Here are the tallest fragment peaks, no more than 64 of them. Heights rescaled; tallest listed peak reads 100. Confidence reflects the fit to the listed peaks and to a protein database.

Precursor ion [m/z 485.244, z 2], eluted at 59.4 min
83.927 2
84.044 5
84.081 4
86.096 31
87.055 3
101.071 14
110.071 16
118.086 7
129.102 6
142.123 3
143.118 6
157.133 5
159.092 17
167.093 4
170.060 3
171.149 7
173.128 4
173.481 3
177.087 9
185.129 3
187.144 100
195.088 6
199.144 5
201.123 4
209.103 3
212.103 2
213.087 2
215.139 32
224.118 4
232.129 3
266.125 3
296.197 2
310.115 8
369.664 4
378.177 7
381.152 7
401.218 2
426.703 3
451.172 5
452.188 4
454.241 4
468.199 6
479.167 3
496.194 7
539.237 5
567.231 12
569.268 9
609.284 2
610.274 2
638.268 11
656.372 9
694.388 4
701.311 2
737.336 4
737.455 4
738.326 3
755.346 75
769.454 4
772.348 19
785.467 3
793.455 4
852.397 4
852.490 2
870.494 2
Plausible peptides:
* TLWDGHAAV (confidence 0.99)
PTMs: none; Formula: C44H64N12O13; Calculated mass: 968.4716 Da; Bond coverage: 4 of 8; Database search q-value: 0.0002; Protein's organism: Homo sapiens; Order not shown by the fragments: T1-L2, G5-A8
Peak assignments:
| m/z | ion |
|---|---|
| 86.096 | Imm-L/I |
| 110.071 | Imm-H |
| 118.086 | y1 |
| 159.092 | Imm-W |
| 167.093 | internal GH-CO |
| 187.144 | a2 |
| 195.088 | internal GH |
| 209.103 | internal HA |
| 215.139 | b2 |
| 266.125 | internal GHA |
| 310.115 | internal DGH |
| 378.177 | y7^2 |
| 381.152 | internal DGHA |
| 401.218 | b3 |
| 426.703 | b8^2 |
| 454.241 | y5 |
| 496.194 | internal WDGH |
| 569.268 | y6 |
| 737.336 | y7-H2O |
| 755.346 | y7 |
| 852.397 | b8 |

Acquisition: Source species: Homo sapiens. Recorded for this sample: run type: fraction series; strain: SK-N-MC expressing HLA-A*02:01; material: cells; health: Ewing sarcoma; treatment: interferon gamma; dose: 100 IU/mL; time: 24 h; extract: HLA class I peptides (bb7.2 immunoprecipitation); fraction: 9. These peptides were analyzed without prior protease digestion. Peptides were fragmented with HCD and the spectra were recorded on Orbitrap Fusion.